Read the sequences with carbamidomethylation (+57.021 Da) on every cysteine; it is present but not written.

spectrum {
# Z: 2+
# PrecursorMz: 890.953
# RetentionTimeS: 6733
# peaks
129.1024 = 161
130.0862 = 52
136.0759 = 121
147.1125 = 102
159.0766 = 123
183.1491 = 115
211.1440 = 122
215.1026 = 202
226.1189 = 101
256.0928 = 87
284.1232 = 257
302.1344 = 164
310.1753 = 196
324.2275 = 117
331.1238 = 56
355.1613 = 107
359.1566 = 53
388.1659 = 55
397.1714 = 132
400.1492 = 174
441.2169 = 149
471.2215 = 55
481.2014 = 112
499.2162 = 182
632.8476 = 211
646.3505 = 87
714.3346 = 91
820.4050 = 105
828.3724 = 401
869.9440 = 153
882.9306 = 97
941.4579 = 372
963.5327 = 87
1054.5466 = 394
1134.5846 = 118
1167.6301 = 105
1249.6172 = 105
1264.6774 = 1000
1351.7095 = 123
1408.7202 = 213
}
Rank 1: VDSAGSPILLNCLMYK (prob. 99%)
PTMs: only the fixed ones
Formula: C78H129N19O24S2
Bonds covered: 13 of 15
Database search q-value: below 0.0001
Source protein: dolichyl-diphosphooligosaccharide--protein glycotransferase (NEMVEDRAFT_v1g238356, A7RHR8)
Taxon: Nematostella vectensis
Precursor neutral mass: 1779.891 Da
Order not shown by the fragments: V1-D2, C12-L13
Fragment matches: 129.1024 (y1-H2O), 130.0862 (y1-NH3), 136.0759 (immonium Y), 147.1125 (y1), 159.0766 (internal-SA), 183.1491 (internal-PI-CO), 211.1440 (internal-PI), 215.1026 (b2), 284.1232 (b3-H2O), 302.1344 (b3), 310.1753 (y2), 324.2275 (internal-PIL), 331.1238 (internal-DSAG), 355.1613 (b4-H2O), 388.1659 (internal-LNC), 441.2169 (y3), 499.2162 (b6-H2O), 632.8476 (y10^2), 714.3346 (y5), 828.3724 (y6), 941.4579 (y7), 1054.5466 (y8), 1167.6301 (y9), 1264.6774 (y10), 1351.7095 (y11), 1408.7202 (y12)

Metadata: organism=Nematostella vectensis. Protease: trypsin. MS/MS on Q Exactive, fragmentation by HCD.